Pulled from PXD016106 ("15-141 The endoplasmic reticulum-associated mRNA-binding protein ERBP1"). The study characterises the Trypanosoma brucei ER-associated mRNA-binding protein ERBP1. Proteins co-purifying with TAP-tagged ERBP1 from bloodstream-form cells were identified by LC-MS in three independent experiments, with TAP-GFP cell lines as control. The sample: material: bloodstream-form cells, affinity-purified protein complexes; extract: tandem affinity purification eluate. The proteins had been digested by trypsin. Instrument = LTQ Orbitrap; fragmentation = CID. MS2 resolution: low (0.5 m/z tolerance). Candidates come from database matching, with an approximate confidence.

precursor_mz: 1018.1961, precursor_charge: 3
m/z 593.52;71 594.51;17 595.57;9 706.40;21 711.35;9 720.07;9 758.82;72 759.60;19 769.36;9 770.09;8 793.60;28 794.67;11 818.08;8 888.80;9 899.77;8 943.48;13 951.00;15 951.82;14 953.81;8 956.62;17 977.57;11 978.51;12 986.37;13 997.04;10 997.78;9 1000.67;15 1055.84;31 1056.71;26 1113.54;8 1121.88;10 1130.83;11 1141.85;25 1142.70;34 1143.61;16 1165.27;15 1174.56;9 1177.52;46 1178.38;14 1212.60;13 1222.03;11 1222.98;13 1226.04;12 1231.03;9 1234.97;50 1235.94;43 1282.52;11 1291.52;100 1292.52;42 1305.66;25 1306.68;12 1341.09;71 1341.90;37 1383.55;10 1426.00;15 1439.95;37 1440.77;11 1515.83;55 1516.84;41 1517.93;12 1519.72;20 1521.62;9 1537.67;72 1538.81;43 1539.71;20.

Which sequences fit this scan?
  TTGIVLDAGDGVTHTVPIYEGYSLPHAIR (confidence 99%)

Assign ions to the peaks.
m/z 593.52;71[y5] 594.51;17[y5 M+1] 595.57;9[n/a] 706.40;21[y6] 711.35;9[n/a] 720.07;9[b15++] 758.82;72[n/a] 759.60;19[n/a] 769.36;9[b16++] 770.09;8[n/a] 793.60;28[y7] 794.67;11[y7 M+1] 818.08;8[b17++] 888.80;9[n/a] 899.77;8[n/a] 943.48;13[b10] 951.00;15[y27+++] 951.82;14[n/a] 953.81;8[n/a] 956.62;17[y8] 977.57;11[y17++] 978.51;12[n/a] 986.37;13[n/a] 997.04;10[n/a] 997.78;9[n/a] 1000.67;15[b11] 1055.84;31[y19++] 1056.71;26[n/a] 1113.54;8[y20++] 1121.88;10[n/a] 1130.83;11[b22++] 1141.85;25[y21++] 1142.70;34[y10] 1143.61;16[y10 M+1] 1165.27;15[b23-H2O++] 1174.56;9[b23++] 1177.52;46[y22++] 1178.38;14[n/a] 1212.60;13[n/a] 1222.03;11[n/a] 1222.98;13[n/a] 1226.04;12[n/a] 1231.03;9[b24++] 1234.97;50[y23++] 1235.94;43[n/a] 1282.52;11[n/a] 1291.52;100[y24++] 1292.52;42[n/a] 1305.66;25[y11] 1306.68;12[y11 M+1] 1341.09;71[y25++] 1341.90;37[n/a] 1383.55;10[b27++] 1426.00;15[y27++] 1439.95;37[b28++] 1440.77;11[n/a] 1515.83;55[y13] 1516.84;41[y13 M+1] 1517.93;12[n/a] 1519.72;20[n/a] 1521.62;9[n/a] 1537.67;72[b16] 1538.81;43[b16 M+1] 1539.71;20[n/a].

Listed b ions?
b10, b11, b15, b16, b17, b22, b23, b24, b27 and b28.

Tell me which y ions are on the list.
y5, y6, y7, y8, y10, y11, y13, y17, y19, y20, y21, y22, y23, y24, y25 and y27.

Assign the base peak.
For m/z 1291.52, the assignment is y24++: the last 24 residues (LDAGDGVTHTVPIYEGYSLPHAIR), charge 2+.